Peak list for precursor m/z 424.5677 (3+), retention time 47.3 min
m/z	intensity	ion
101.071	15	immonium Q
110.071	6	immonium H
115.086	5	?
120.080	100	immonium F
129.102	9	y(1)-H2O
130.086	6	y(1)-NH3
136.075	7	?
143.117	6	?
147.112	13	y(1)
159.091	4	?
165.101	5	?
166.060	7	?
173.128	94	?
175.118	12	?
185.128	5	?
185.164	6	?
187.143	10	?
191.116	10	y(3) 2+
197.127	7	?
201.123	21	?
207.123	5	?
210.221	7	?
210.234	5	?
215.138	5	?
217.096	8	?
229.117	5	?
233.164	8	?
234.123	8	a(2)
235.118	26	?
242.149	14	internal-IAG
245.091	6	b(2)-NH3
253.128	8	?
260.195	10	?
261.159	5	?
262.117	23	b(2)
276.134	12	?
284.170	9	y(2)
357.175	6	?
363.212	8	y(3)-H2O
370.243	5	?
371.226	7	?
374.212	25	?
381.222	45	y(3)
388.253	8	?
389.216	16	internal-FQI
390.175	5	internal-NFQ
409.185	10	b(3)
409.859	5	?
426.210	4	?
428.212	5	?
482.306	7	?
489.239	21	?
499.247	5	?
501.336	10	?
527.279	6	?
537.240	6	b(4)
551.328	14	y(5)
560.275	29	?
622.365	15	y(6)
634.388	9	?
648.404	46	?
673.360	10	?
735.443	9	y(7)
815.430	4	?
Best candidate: FNFQIAGIPHK, probability 0.99
Elemental formula: C61H90N16O14
Theoretical neutral mass: 1270.6822 Da
Precursor mass error: -0.8 ppm
Matched intensity: 41%
Bond coverage: 8 of 10
Order taken from the database: F1-N2, G7-I8

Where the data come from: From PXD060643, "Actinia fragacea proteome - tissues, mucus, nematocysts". The sample is from Actinia fragacea. The protein sample was treated with trypsin for digestion. Setup: Q Exactive HF, HCD.